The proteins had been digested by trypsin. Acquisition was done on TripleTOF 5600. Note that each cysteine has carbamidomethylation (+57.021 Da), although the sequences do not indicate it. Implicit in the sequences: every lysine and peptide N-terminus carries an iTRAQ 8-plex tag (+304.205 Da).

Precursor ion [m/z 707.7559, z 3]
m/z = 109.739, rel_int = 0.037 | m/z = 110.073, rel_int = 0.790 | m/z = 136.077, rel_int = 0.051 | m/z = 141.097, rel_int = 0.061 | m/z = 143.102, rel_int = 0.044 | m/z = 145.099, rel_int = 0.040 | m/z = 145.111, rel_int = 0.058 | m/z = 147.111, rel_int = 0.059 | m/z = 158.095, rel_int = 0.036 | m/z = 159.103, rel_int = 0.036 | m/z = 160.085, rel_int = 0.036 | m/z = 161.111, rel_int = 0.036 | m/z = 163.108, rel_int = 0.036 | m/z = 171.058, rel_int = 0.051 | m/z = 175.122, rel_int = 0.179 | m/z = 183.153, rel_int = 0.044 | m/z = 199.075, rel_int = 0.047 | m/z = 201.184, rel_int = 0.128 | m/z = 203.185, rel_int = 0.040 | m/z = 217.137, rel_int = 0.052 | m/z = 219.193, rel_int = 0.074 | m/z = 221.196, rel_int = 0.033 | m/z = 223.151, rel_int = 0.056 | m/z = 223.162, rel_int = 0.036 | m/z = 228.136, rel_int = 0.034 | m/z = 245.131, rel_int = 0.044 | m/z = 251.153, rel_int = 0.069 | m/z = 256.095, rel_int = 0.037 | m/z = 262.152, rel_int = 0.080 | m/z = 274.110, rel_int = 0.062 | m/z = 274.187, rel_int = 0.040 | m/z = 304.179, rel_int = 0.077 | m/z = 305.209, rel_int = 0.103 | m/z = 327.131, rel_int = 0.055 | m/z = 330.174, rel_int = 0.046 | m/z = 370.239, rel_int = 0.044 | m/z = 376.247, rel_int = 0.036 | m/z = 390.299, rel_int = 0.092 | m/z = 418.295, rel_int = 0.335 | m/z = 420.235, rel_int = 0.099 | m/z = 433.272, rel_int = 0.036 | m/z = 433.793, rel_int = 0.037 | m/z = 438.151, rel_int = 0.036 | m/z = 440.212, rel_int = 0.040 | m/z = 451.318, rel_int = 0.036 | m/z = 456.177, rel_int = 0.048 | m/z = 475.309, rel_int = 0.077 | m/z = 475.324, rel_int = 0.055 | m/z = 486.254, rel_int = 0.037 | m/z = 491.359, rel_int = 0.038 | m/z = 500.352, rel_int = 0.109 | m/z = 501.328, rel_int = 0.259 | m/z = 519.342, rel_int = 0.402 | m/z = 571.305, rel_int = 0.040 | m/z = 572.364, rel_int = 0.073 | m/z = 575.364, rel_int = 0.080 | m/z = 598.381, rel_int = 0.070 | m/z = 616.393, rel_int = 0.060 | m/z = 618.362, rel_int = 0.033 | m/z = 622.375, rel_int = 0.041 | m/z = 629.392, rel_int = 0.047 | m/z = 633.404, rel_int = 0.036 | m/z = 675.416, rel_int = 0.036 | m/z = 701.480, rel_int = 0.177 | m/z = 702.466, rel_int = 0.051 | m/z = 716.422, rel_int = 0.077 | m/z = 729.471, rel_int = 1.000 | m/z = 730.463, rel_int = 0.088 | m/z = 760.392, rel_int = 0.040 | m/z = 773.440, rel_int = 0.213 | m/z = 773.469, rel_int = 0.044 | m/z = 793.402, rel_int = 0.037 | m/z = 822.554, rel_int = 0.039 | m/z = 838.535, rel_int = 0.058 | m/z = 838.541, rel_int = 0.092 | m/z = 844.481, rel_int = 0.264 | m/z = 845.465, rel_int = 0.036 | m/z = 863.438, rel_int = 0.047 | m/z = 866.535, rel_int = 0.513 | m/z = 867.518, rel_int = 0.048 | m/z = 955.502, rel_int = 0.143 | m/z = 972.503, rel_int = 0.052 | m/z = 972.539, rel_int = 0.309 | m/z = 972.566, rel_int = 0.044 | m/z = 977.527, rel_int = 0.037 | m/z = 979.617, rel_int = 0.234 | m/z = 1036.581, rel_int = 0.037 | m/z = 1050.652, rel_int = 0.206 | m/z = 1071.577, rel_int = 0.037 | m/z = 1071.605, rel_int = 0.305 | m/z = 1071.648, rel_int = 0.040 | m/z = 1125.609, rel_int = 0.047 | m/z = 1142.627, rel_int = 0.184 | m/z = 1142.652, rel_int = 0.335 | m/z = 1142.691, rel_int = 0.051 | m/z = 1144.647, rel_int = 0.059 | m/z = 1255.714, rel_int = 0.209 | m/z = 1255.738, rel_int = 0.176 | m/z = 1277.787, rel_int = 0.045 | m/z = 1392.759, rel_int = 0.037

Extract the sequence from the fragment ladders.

Precursor at m/z 707.7559 and 3+, hence neutral mass 2120.246 Da.

y series from the C-terminal end, starting value H2O + H+ (19.018):
y1 175.122: +156.104 = R
y2 274.187: +99.065 = V
y4 500.352: +226.165 = perhaps L/I + L/I
y5 629.392: +129.040 = E
y6 716.422: +87.030 = S
y7 773.440: +57.018 = G
y8 844.481: +71.041 = A
y9 972.539: +128.058 = Q
y10 1071.605: +99.066 = V
y11 1142.652: +71.047 = A
y12 1255.738: +113.086 = L/I
The whole peptide (MH+) lies 865.52 above the last y ion, matching a gap that this step does not resolve

b series | from N-terminus | start H+ (1.007):
b1 418.295: +417.288 = L/I with the terminal +304.21
b2 519.342: +101.047 = T
b3 616.393: +97.051 = P
b4 729.471: +113.078 = L/I
b5 866.535: +137.064 = H
b6 979.617: +113.082 = L/I
b7 1050.652: +71.035 = A
b9 1277.787: +227.135 = perhaps A + R, or L/I + N, or Q + V (order unknown)

Putting the steps together: LTPLHLAVQAGSE[gap 226.165]VR. This is not a full sequence. Read L as L or I.

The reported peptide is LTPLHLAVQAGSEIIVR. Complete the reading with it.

226.165: II, 226.168 by calculation
Peptide mass: 2120.262 Da (calculated).

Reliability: 0.99
Ion assignments: b4 (729.471), imm(H) (110.073), b5 (866.535), b2 (519.342), y11 (1142.652), b1 (418.295), y9 (972.539), y10 (1071.605), y8 (844.481), b2-H2O (501.328), b6 (979.617), y7 (773.440), b7 (1050.652), y1 (175.122), a4 (701.480), y12 (1255.738), y9-NH3 (955.502), y4 (500.352), tag ion (305.209), a1 (390.299), a5 (838.541), b8²⁺ (575.364), y6 (716.422), b3-H2O (598.381), b3 (616.393), y5 (629.392), y11-NH3 (1125.609), b9 (1277.787), y3-NH3 (370.239), y2 (274.187), y1-NH3 (158.095)